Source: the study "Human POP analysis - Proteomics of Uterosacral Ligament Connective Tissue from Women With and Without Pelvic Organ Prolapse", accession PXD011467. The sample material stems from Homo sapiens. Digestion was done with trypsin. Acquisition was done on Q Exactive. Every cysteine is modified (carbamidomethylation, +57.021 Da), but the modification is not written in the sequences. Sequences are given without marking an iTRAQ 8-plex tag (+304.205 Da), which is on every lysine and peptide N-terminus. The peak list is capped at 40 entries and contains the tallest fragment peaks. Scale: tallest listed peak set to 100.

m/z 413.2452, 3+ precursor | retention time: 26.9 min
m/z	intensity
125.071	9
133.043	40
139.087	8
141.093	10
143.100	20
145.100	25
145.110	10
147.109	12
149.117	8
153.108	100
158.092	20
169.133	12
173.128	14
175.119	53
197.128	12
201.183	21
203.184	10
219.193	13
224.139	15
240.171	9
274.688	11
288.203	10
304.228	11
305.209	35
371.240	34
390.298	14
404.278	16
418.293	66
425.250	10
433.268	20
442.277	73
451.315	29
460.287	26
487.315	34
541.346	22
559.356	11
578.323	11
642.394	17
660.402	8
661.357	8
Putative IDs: {"LCTVATLR": "99%"}
Modified residues: only the fixed ones; Elemental formula: C46[13C]7H96N15[15N]O15S; Precursor mass error: -2.4 ppm; Bonds covered: 6 of 7; Order not shown by the fragments: A5-T6
Peak identities:
y1	175.119
y2	288.203
y4	460.287
y5	559.356
y6	660.402
b1	418.293
b2	578.323
y1-NH3	158.092
y3-H2O	371.240
y4-H2O	442.277
y5-H2O	541.346
y6-H2O	642.394
b3-H2O	661.357
a1	390.298
imm. C(cam)	133.043